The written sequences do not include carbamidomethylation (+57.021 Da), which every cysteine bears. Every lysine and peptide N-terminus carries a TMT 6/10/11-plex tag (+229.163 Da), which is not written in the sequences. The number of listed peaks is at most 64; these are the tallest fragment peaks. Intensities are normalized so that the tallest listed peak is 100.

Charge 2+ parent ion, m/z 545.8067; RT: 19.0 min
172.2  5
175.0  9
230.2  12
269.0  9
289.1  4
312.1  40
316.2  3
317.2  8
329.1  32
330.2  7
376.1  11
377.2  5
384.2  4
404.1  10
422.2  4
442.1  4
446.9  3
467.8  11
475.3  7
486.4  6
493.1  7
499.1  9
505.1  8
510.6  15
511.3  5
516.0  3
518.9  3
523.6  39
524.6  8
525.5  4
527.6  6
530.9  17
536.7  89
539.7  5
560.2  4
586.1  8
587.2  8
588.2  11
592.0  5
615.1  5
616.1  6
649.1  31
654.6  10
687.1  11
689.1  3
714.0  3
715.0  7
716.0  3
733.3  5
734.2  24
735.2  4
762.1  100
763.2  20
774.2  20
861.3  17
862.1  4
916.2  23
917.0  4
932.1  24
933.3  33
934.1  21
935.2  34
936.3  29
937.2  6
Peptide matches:
  SSTSGIPGR - 0.99
Elemental formula: C42[13C]4H80N13[15N]O16
Theoretical neutral mass: 1089.5981 Da
Matched intensity: 45%
Bond coverage: 7 of 8
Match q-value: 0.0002
Protein: Neuron navigator 3 (Nav3, Q80TN7)
Assignments: 762.1 [b6]; 536.7 [precursor-H2O++]; 329.1 [y3]; 649.1 [b5]; 916.2 [b8]; 763.2 [b6 13C]; 774.2 [y8]; 687.1 [y7]; 376.1 [a2]; 404.1 [b2]; 499.1 [y5]; 175.0 [y1]; 586.1 [y6]; 317.2 [b1]; 505.1 [b3]; 592.0 [b4]; 442.1 [y4]; 917.0 [b8 13C]; 289.1 [a1]

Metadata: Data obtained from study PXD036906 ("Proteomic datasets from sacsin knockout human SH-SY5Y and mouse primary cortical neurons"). The biological material was derived from Mus musculus. Proteins were cut into peptides with trypsin. Fragmentation type: CID. Fragment masses are of low resolution, good to about 0.5 m/z.